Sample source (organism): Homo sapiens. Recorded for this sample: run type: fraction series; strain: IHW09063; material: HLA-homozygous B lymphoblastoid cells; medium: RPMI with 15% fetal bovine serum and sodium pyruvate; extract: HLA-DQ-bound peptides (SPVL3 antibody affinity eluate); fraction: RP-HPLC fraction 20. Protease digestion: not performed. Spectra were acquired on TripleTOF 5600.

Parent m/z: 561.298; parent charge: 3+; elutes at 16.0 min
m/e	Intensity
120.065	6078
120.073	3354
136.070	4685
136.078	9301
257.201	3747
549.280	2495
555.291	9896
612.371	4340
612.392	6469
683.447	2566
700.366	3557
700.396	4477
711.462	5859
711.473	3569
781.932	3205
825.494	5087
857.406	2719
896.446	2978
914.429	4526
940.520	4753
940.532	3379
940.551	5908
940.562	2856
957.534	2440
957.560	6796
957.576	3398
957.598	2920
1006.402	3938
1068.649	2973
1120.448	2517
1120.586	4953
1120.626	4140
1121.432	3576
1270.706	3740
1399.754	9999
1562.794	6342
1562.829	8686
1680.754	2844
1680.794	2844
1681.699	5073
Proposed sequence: LARLTGVNDKMAEYT
Assignment confidence: secure
Next best: none close
PTMs: none
Theoretical neutral mass: 1680.8505 Da
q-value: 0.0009
From protein: Golgi SNAP receptor complex member 1 (GOSR1, O95249)
Residues: 78-92
Measured neutral mass: 1680.872 Da
Order taken from the database: L1-G6, M11-A12
Annotation: 120.065 = y1, 136.078 = imm. Y, 555.291 = precursor-H2O 3+, 612.392 = b6, 700.366 = b13 2+, 711.462 = b7, 781.932 = b14 2+, 825.494 = b8, 857.406 = y7, 940.520 = b9, 1068.649 = b10, 1270.706 = b12, 1399.754 = b13, 1562.794 = b14